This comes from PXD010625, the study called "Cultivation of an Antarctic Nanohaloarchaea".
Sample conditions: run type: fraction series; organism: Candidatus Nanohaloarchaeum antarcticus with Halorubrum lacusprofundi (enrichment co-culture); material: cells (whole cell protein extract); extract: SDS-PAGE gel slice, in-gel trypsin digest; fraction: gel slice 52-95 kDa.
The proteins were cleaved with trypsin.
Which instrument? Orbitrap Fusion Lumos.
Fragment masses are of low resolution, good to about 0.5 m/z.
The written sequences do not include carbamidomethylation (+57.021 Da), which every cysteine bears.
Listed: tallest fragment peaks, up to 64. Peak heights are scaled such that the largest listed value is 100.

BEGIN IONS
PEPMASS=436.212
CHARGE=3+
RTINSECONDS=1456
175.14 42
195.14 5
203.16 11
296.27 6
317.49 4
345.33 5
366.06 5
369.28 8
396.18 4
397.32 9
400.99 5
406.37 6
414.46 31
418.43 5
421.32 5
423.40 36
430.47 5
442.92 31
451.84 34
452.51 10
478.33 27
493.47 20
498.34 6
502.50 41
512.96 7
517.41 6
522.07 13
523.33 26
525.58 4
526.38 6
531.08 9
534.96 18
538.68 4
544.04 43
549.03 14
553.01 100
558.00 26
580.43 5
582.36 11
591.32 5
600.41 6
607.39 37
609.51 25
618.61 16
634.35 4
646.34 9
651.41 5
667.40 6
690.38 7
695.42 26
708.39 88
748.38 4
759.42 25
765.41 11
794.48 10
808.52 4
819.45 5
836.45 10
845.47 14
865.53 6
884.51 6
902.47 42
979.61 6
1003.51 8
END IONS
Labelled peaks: [(175.14, "y1"), (421.32, "y3"), (478.33, "y4"), (607.39, "y5"), (708.39, "y6"), (845.47, "y7"), (423.40, "y7(2+)"), (902.47, "y8"), (451.84, "y8(2+)"), (1003.51, "y9"), (502.50, "y9(2+)"), (553.01, "y10(2+)"), (369.28, "y10(3+)"), (618.61, "y11(2+)"), (203.16, "b2"), (517.41, "b10(2+)"), (690.38, "y6-H2O"), (884.51, "y8-H2O"), (442.92, "y8-H2O(2+)"), (493.47, "y9-H2O(2+)"), (609.51, "y11-H2O(2+)"), (558.00, "b11-H2O(2+)")]
Sequence: AMTTGHTEGFVR - 99%
Elemental formula: C55H87N17O18S; Monoisotopic mass: 1305.6136 Da; Explained intensity: 61%; Bond coverage: 11 of 11; Observed mass: 1305.614 Da; Residues the ladder does not order: none